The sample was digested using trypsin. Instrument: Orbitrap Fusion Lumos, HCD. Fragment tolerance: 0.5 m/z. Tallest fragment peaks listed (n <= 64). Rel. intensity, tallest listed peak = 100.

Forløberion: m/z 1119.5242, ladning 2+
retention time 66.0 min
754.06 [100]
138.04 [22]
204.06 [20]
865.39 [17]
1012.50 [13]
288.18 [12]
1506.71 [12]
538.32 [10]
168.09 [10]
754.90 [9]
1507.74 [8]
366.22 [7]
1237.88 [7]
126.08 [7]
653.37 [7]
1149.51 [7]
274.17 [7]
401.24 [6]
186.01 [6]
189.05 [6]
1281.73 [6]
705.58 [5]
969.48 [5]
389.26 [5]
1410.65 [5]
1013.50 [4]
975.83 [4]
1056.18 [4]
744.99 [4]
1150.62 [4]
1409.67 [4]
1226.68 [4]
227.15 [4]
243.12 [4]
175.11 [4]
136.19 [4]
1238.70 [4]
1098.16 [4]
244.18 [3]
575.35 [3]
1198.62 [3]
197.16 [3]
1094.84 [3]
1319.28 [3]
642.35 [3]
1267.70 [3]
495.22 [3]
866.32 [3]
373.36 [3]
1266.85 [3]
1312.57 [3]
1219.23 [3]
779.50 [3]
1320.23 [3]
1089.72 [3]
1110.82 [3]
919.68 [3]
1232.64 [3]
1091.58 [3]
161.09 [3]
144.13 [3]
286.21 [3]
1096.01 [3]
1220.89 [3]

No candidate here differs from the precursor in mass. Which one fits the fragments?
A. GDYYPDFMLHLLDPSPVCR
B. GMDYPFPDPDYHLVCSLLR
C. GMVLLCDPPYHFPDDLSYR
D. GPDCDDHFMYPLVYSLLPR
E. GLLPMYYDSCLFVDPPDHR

C, namely GMVLLCDPPYHFPDDLSYR. The b and y ions that match come to 1 for A, 6 for B, 19 for C, 3 for D and 3 for E.

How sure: 99%
Peak labels: 175.11 = y1, 538.32 = y4, 653.37 = y5, 865.39 = y7, 1012.50 = y8, 1149.51 = y9, 575.35 = y9(2+), 1312.57 = y10, 1409.67 = y11, 1506.71 = y12, 754.06 = y12(2+), 189.05 = b2, 288.18 = b3, 401.24 = b4, 1226.68 = b11, 161.09 = a2, 373.36 = a4, 1198.62 = a11, 136.19 = immonium Y, 866.32 = y7+i, 1013.50 = y8+i, 1150.62 = y9+i, 1507.74 = y12+i